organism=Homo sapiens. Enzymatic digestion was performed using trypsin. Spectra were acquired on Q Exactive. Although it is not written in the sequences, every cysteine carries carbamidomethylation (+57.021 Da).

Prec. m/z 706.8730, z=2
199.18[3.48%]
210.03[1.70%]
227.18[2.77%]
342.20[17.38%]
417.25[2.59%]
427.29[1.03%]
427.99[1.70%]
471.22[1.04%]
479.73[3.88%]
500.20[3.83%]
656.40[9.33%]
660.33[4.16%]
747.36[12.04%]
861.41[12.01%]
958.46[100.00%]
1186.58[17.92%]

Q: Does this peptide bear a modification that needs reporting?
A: No, there is none to report.

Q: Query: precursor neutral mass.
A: Applying (m/z − 1.00728) × 2 yields 1411.731 Da.

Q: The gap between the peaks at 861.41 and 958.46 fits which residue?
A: The interval measures 97.05 and matches proline (P), residue mass 97.05.

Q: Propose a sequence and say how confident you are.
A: LLDLPNSGGEAQAK (very high, 99%)

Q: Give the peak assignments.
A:
y10	958.46
y12	1186.58
b3	342.20
y8	747.36
y9	861.41
y7	660.33
y10(2+)	479.73
a2	199.18
b2	227.18
y4	417.25
y10-NH3(2+)	471.22